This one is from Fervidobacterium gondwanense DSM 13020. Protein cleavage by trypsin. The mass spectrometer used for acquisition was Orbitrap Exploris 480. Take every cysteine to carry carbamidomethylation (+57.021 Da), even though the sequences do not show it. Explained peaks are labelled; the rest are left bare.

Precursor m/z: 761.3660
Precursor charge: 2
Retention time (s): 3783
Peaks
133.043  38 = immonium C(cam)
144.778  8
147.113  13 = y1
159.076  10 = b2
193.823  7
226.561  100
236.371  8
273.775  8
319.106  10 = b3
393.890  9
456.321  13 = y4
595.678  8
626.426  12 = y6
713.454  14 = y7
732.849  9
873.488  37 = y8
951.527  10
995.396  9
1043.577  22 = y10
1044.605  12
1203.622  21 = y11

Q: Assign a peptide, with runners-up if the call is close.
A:
* TGCCGLCSLGPLVK, near certain